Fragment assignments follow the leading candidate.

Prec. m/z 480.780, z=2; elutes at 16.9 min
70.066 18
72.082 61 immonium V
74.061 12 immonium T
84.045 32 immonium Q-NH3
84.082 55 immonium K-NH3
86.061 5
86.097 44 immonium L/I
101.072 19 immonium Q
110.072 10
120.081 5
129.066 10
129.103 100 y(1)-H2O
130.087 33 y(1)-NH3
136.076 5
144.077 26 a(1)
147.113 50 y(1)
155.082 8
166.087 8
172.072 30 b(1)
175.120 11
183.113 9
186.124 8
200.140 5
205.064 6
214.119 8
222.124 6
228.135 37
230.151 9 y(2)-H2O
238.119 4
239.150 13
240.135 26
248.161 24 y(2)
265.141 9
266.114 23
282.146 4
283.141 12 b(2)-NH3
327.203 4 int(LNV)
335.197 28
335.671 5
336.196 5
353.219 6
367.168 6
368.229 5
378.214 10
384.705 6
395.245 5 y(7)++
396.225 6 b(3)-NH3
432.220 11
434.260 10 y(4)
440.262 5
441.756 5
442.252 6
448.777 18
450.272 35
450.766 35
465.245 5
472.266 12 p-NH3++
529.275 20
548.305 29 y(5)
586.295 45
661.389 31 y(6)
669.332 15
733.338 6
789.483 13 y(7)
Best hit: (carb)-QKLNVSTK
Confidence: very likely
Modified residues: carbamylation on the N-terminus | Chemical formula: C40H73N13O14 | Calculated monoisotopic mass: 959.5400 Da | Matched intensity: 54% | Protein's organism: Homo sapiens | Residues whose order the peaks leave open: V5-S6

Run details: Biological source: Homo sapiens. The sample: material: lung tissue; clinical group: adjacent non-tumor lung; method: label-free LC-MS/MS, Q Exactive, basic reversed-phase fractionation; fraction: bRPLC fraction 02. Proteins were subjected to digestion with trypsin. Fragmentation was carried out by HCD.